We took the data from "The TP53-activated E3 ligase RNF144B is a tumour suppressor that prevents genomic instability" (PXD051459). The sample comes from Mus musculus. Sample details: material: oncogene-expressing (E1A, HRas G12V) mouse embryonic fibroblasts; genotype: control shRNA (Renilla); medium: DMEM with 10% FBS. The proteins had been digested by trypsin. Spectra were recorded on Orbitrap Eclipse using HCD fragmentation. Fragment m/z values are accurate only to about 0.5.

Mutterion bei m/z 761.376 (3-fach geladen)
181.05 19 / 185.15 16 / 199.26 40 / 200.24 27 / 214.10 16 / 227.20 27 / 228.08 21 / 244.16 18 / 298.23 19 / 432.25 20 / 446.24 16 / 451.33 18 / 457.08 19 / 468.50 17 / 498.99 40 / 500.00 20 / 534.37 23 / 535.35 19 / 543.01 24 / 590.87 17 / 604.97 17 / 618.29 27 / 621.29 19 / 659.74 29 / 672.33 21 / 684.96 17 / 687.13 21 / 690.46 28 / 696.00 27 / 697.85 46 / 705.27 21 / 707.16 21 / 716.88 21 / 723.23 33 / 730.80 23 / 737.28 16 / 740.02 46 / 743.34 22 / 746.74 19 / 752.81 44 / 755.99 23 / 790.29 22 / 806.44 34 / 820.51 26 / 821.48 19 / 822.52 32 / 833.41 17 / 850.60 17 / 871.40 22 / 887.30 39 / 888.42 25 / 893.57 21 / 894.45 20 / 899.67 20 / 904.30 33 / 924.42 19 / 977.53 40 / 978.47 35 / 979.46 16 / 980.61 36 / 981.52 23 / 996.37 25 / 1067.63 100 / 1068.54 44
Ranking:
  VNNEDAFNPTISSSTSSVTIAK (confidence 99%)
Modified residues: none
Calculated mass: 2281.1074 Da
Share of listed intensity explained: 31%
Measured neutral mass: 2281.106 Da
Residues the ladder does not order: V1-N2, N3-E4, D5-A6, P9-T10, S17-V18, T19-K22
Peak identities: b2 214.10 | y4 432.25 | b4 457.08 | y11++ 534.37 | y12++ 590.87 | y6 618.29 | y7 705.27 | y15++ 746.74 | b7 790.29 | y8 806.44 | y16++ 820.51 | b8-NH3 887.30 | b8-NH3 M+1 888.42 | y9 893.57 | b8 904.30 | y10 980.61 | y10 M+1 981.52 | y11 1067.63